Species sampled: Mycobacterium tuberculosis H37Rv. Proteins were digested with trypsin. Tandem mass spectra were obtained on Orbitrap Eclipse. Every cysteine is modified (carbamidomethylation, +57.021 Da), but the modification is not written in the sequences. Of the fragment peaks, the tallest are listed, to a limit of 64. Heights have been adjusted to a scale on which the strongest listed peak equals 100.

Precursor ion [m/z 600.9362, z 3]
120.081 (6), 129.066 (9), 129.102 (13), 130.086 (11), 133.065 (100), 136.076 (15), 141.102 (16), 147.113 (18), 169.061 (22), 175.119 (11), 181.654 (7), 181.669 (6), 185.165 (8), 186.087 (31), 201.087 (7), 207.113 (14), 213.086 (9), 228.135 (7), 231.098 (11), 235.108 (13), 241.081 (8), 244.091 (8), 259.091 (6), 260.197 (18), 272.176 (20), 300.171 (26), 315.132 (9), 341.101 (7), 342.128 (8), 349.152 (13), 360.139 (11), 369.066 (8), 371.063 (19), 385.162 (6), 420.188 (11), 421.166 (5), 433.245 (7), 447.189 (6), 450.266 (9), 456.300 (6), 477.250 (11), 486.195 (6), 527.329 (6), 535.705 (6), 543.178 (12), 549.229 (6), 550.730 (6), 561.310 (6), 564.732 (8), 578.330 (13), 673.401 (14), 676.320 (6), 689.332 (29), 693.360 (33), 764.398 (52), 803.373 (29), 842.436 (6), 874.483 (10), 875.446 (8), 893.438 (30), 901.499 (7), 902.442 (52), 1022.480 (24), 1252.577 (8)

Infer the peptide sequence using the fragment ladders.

Charge 3+ and m/z 600.9362 put the neutral mass of the precursor at 1799.787 Da.

Starting from water plus a proton (19.018), the y series reads from the C-terminus:
y1 147.113: +128.095 = K
y2 260.197: +113.084 = L/I
y3 450.266: +190.069 = W(+3.99)
y4 578.330: +128.064 = Q
y5 693.360: +115.030 = D
y6 764.398: +71.038 = A
y7 893.438: +129.040 = E
y8 1022.480: +129.042 = E
y10 1252.577: +230.097 = perhaps E + T, or M + V (order unknown)
Gap between the last y ion and the whole peptide (MH+): 548.22 = a gap, left open

Reading the b ions from the N-terminus, with a proton (1.007) as the start:
b2 186.087: +185.080 = perhaps A + N, or G + Q (order unknown)
b3 349.152: +163.065 = Y
b4 420.188: +71.036 = A
b5 549.229: +129.041 = E

Sequence with mass gaps: (185.080 Da)YAE(230.097 Da)EEADQW(kyn)LK. L = Leu or Ile.

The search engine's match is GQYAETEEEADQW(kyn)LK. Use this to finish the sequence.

GQ accounts for the 185.080 gap (calc. 185.080).
TE accounts for the 230.097 gap (calc. 230.090).
Total: 1799.785 Da calculated, 1799.787 Da from the precursor.

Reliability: 0.90
Assigned peaks:
- y1-H2O, 129.102
- y1-NH3, 130.086
- imm Y, 136.076
- y1, 147.113
- b2-NH3, 169.061
- b2, 186.087
- y2, 260.197
- internal-ADQ, 315.132
- internal-ETE-H2O, 342.128
- b3, 349.152
- internal-ETE, 360.139
- b4, 420.188
- y3-NH3, 433.245
- y3, 450.266
- b5, 549.229
- y4-NH3, 561.310
- y4, 578.330
- y5, 693.360
- y6, 764.398
- y7, 893.438
- y8, 1022.480
- y10, 1252.577